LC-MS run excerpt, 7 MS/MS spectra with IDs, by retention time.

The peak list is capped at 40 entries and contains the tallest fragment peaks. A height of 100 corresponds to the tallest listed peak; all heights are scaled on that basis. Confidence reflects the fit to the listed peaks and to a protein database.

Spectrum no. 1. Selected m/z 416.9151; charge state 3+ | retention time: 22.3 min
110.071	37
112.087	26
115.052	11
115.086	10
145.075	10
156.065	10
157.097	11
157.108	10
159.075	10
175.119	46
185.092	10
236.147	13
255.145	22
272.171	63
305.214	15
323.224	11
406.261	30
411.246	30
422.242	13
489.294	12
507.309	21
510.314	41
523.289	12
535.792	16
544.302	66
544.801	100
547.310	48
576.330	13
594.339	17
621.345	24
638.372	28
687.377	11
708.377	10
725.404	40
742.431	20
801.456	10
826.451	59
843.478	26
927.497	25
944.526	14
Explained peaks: 175.119 y1 +R, 272.171 y2 +P, 742.431 y6, 843.478 y7 +T, 422.242 y7++, 406.261 b1 +[TMTpro]-T, 507.309 b2 +T, 594.339 b3 +S, 157.108 y1-H2O, 255.145 y2-NH3, 510.314 y4-NH3, 638.372 y5-NH3, 725.404 y6-NH3, 826.451 y7-NH3, 576.330 b3-H2O, 112.087 imm(R-NH3), 305.214 cleaved tag
Likeliest peptide: [TMTpro]-TTSQVRPR - near certain, 99%
Molecular formula: C46[13C]7H94N16[15N]2O16

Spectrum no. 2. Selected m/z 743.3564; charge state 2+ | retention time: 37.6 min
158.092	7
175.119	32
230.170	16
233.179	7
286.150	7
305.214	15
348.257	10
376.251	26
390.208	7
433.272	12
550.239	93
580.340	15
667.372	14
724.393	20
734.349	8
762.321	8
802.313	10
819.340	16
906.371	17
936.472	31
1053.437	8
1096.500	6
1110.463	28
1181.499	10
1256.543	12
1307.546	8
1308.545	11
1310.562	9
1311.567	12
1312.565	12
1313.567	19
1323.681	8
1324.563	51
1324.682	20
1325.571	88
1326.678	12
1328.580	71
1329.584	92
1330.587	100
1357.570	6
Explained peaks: 175.119 y1 +R, 390.208 y3 +SQ, 550.239 y4 +C[Carbamidomethyl], 762.321 y6 +PD, 819.340 y7 +G, 906.371 y8 +S, 1053.437 y9 +F, 1110.463 y10 +G, 376.251 b1 +[TMTpro]-A, 433.272 b2 +G, 580.340 b3 +F, 667.372 b4 +S, 724.393 b5 +G, 936.472 b7 +PD, 1096.500 b8 +C[Carbamidomethyl], 158.092 y1-NH3, 286.150 y2-NH3, 802.313 y7-NH3, 348.257 a1, 734.349 precursor-H2O++, 305.214 cleaved tag
Likeliest peptide: [TMTpro]-AGFSGPDC[Carbamidomethyl]SQR - near certain, 99%
Molecular formula: C55[13C]7H97N17[15N]2O21S
Taxon: Homo sapiens

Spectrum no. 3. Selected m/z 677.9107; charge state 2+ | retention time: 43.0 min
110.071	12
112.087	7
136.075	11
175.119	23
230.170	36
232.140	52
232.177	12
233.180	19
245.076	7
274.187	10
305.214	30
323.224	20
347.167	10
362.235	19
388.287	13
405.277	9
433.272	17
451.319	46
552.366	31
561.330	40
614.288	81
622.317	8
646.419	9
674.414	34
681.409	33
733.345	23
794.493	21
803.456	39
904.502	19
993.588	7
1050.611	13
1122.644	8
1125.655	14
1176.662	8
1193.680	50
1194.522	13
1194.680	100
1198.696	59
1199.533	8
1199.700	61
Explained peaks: 451.319 y1 +K[TMTpro], 552.366 y2 +T, 681.409 y3 +E, 794.493 y4 +I, 993.588 y6 +AQ, 362.235 b1 +[TMTpro]-G, 433.272 b2 +A, 561.330 b3 +Q, 674.414 b4 +I, 803.456 b5 +E, 904.502 b6 +T, 405.277 a2, 646.419 a4, 305.214 cleaved tag
Likeliest peptide: [TMTpro]-GAQIETK[TMTpro] - near certain, 99%
Molecular formula: C47[13C]14H105N11[15N]4O18
Taxon: Homo sapiens

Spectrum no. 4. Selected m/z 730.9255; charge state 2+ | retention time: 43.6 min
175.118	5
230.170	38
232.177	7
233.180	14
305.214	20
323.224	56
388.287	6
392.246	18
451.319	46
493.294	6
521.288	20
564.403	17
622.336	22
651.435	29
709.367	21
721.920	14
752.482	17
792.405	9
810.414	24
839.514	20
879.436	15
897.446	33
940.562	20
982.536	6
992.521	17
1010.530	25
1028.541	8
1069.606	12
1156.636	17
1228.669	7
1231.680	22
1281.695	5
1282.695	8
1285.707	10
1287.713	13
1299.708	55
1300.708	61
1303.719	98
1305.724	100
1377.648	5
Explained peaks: 451.319 y1 +K[TMTpro], 564.403 y2 +L, 651.435 y3 +S, 752.482 y4 +T, 839.514 y5 +S, 940.562 y6 +T, 1069.606 y7 +E, 392.246 b1 +[TMTpro]-S, 521.288 b2 +E, 622.336 b3 +T, 709.367 b4 +S, 810.414 b5 +T, 897.446 b6 +S, 1010.530 b7 +L, 792.405 b5-H2O, 879.436 b6-H2O, 992.521 b7-H2O, 493.294 a2, 982.536 a7, 721.920 precursor-H2O++, 305.214 cleaved tag
Likeliest peptide: [TMTpro]-SETSTSLK[TMTpro] - near certain, 99%
Molecular formula: C50[13C]14H111N11[15N]4O22
Taxon: Homo sapiens

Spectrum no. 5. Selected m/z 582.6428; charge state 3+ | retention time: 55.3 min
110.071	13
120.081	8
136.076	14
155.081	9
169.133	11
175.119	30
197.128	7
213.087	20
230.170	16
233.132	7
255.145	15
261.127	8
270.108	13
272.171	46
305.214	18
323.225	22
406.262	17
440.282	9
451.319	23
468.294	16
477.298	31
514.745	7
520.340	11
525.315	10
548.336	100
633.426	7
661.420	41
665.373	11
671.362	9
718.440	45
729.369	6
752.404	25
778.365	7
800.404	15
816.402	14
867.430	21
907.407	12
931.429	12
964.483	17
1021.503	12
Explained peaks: 175.119 y1 +R, 272.171 y2 +P, 468.294 y4 +PV, 525.315 y5 +G, 729.369 y7 +M[Oxidation]G, 816.402 y8 +S, 931.429 y9 +D, 514.745 y10++ +P, 406.262 b1 +[TMTpro]-T, 477.298 b2 +A, 548.336 b3 +A, 661.420 b4 +L, 718.440 b5 +G, 255.145 y2-NH3, 665.373 y7-CH4SO, 752.404 y8-CH4SO, 867.430 y9-CH4SO, 964.483 y10-CH4SO, 1021.503 y11-CH4SO, 520.340 a3, 633.426 a4, 155.081 GP internal, 169.133 PV-CO internal, 197.128 PV internal, 213.087 PD internal, 270.108 GPD internal, 305.214 cleaved tag
Likeliest peptide: [TMTpro]-TAALGPDSM[Oxidation]GGPVPR - near certain, 99%
Molecular formula: C68[13C]7H125N19[15N]2O24S
Taxon: Homo sapiens

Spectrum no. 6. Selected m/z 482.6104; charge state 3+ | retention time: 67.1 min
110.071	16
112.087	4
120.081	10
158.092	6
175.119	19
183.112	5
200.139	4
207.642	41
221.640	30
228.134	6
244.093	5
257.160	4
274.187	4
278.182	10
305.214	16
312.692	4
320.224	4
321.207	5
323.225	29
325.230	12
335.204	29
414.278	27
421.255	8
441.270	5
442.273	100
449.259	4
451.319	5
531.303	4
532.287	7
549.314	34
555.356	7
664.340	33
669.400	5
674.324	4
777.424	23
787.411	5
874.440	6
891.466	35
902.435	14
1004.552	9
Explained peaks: 175.119 y1 +R, 274.187 y2 +V, 421.255 y3 +F, 549.314 y4 +Q, 664.340 y5 +D, 777.424 y6 +I, 891.466 y7 +N, 1004.552 y8 +I, 442.273 b1 +[TMTpro]-H, 221.640 b1++, 555.356 b2 +I, 278.182 b2++, 669.400 b3 +N, 335.204 b3++, 449.259 b5++ +ID, 158.092 y1-NH3, 257.160 y2-NH3, 531.303 y4-H2O, 532.287 y4-NH3, 874.440 y7-NH3, 414.278 a1, 200.139 IN-CO internal, 228.134 IN internal, 244.093 DQ internal, 110.071 imm(H), 112.087 imm(R-NH3), 120.081 imm(F), 305.214 cleaved tag
Likeliest peptide: [TMTpro]-HINIDQFVR - near certain, 99%
Molecular formula: C59[13C]7H105N17[15N]2O17
Taxon: Homo sapiens

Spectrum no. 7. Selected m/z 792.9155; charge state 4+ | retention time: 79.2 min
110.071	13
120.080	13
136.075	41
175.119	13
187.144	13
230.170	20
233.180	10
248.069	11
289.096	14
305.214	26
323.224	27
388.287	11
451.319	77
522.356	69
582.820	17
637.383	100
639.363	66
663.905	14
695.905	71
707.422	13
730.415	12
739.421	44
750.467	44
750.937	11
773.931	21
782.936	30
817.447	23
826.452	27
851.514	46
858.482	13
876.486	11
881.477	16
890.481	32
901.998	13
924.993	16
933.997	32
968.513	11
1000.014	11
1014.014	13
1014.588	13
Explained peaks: 451.319 y1 +K[TMTpro], 522.356 y2 +A, 637.383 y3 +D, 750.467 y4 +L, 851.514 y5 +T, 582.820 b8++, 639.363 b9++ +L, 695.905 b10++ +I, 739.421 b11++ +S, 782.936 b12++ +S, 826.452 b13++ +S, 890.481 b14++ +Q, 933.997 b15++ +S, 1014.014 b16++ +C[Carbamidomethyl], 730.415 b11-H2O++, 773.931 b12-H2O++, 817.447 b13-H2O++, 881.477 b14-H2O++, 924.993 b15-H2O++, 248.069 SC[Carbamidomethyl] internal, 289.096 C[Carbamidomethyl]Q internal, 136.075 imm(Y), 305.214 cleaved tag
Likeliest peptide: [TMTpro]-GM[Oxidation]TRPLSTLISSSQSC[Carbamidomethyl]QYTLDAK[TMTpro] - near certain, 99%
Molecular formula: C122[13C]14H228N32[15N]4O45S2
Taxon: Homo sapiens

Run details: The material is from Homo sapiens. Proteins were cut into peptides with trypsin. The fragmentation method was HCD, and the measurements were made on Orbitrap Exploris 480.